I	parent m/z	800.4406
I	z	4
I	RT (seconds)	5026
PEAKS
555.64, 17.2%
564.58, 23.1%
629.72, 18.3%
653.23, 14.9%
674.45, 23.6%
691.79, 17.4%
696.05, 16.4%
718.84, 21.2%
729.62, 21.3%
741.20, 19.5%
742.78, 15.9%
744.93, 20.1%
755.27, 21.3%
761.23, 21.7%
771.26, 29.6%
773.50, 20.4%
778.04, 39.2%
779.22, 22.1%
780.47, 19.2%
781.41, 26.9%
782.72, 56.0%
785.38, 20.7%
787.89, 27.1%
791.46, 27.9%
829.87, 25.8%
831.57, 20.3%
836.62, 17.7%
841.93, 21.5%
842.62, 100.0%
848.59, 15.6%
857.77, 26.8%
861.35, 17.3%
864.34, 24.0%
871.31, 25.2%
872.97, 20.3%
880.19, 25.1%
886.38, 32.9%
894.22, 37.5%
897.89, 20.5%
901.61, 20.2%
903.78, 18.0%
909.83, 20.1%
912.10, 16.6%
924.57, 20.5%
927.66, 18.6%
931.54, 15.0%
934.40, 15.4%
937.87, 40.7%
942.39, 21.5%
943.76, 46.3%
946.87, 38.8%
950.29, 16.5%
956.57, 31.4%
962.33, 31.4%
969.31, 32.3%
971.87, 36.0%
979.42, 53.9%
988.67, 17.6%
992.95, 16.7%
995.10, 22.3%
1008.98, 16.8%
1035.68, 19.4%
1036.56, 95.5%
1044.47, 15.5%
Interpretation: RGPGLVTGADIIAEHGIEVANPEQVIATLTR as its M+1 isotope - 10%; else R[Deamidated]GPGLVTGADIIAEHGIEVANPEQVIATLTR - 10%; else RGPGLVTGADIIAEHGIEVAN[Deamidated]PEQVIATLTR - 5%
Peaks accounted for (top candidate):
b20++: 979.42
b19++: 943.76
b18++: 894.22
y6: 674.45
b10 or y17++: 924.57
y7: 773.50
y8: 901.61

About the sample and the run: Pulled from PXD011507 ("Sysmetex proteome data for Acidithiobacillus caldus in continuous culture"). Origin (species): Acidithiobacillus caldus. Recorded for this sample: strain: DSM 8584; genome: GCF_000175575.2; setting: axenic continuous culture, 38 °C; medium: Mackintosh basal salt medium with 5 mM potassium tetrathionate, pH 2.0. Enzymatic digestion was performed using trypsin. Fragment spectra were generated by CID and measured on LTQ Orbitrap Elite. Low-resolution MS/MS; allow 0.5 m/z on fragment masses.